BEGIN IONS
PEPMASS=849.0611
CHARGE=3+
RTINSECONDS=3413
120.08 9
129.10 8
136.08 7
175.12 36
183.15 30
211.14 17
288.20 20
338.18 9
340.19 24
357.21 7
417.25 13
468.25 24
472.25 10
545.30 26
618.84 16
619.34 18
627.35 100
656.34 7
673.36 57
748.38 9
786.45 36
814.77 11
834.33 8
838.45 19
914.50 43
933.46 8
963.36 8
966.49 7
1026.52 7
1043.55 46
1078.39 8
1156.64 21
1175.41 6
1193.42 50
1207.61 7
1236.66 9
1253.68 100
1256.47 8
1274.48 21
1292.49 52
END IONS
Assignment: WSGEDSTAEDDVPLEQIQQEIR
Reliability: near certain, 99%
Modifications: none
Elemental formula: C107H165N29O43
Theoretical neutral mass: 2544.1616 Da
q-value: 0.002
Species: Caenorhabditis elegans
Precursor neutral mass: 2544.161 Da
Specificity: one end was not made by the enzyme
Matched peaks: 175.12 [y1], 183.15 [PL-CO internal], 211.14 [PL internal], 288.20 [y2], 340.19 [PLE internal], 417.25 [y3], 468.25 [PLEQ internal], 545.30 [y4], 618.84 [y10-NH3²⁺], 619.34 [y10-NH3²⁺+i], 627.35 [y10²⁺], 656.34 [y5-NH3], 673.36 [y5], 786.45 [y6], 834.33 [b8], 914.50 [y7], 933.46 [y16-H2O²⁺], 963.36 [b9], 1026.52 [y8-NH3], 1043.55 [y8], 1078.39 [b10], 1156.64 [y9], 1175.41 [b11-H2O], 1193.42 [b11], 1236.66 [y10-NH3], 1253.68 [y10], 1274.48 [b12-H2O], 1292.49 [b12]

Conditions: The sample originates from Caenorhabditis elegans. Proteolysis: trypsin. Instrument: Orbitrap Ascend.